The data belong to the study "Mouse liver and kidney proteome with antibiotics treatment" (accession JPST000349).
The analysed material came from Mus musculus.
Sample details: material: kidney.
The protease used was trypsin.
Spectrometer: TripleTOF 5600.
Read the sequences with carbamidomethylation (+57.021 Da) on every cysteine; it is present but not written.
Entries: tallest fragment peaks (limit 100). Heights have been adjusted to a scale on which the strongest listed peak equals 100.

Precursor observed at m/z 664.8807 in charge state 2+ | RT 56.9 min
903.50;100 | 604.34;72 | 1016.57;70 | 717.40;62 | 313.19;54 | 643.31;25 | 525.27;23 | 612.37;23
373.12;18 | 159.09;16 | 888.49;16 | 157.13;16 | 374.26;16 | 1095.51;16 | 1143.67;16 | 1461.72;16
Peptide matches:
1. ALQIWITENLK | probable
PTMs: none | Molecular formula: C62H101N15O17 | Error: -2.4 ppm | Cleavages seen: 4 of 10 | Protein: Villin-like protein (Vill, Q91YD6) | Measured neutral mass: 1327.747 Da
Peak annotations: a2 157.13 | b3 313.19 | y5 604.34 | b5 612.37 | y6 717.40 | y7 903.50 | y8 1016.57